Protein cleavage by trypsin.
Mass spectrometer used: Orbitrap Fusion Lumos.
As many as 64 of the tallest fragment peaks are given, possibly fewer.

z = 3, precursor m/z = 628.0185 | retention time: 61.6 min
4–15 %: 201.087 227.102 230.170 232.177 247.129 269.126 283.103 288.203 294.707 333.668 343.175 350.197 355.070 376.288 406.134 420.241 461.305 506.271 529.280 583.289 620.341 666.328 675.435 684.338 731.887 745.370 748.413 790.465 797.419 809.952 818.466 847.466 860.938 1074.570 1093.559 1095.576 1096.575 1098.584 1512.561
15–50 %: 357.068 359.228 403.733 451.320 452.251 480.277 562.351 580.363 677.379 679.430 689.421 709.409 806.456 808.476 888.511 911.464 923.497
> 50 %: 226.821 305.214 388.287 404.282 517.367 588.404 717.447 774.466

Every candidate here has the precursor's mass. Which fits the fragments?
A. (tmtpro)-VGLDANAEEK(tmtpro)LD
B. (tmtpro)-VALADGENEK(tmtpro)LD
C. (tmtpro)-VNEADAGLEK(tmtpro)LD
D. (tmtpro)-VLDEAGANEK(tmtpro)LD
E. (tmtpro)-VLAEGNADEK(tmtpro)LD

Select E ((tmtpro)-VLAEGNADEK(tmtpro)LD). Ion matches (b and y): 8 for A, 8 for B, 6 for C, 7 for D and 12 for E.

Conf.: secure
Peak identities:
mz,ion
247.129,y2 +LD
679.430,y3 +K(tmtpro)
808.476,y4 +E
923.497,y5 +D
404.282,b1 +(tmtpro)-V
517.367,b2 +L
588.404,b3 +A
717.447,b4 +E
774.466,b5 +G
888.511,b6 +N
1074.570,b8 +AD
818.466,b10 2+ +EK(tmtpro)
790.465,y4-H2O
809.952,b10-NH3 2+
376.288,a1
675.435,int. EK(tmtpro)L
677.379,int. DEK(tmtpro)
748.413,int. ADEK(tmtpro)
305.214,tag ion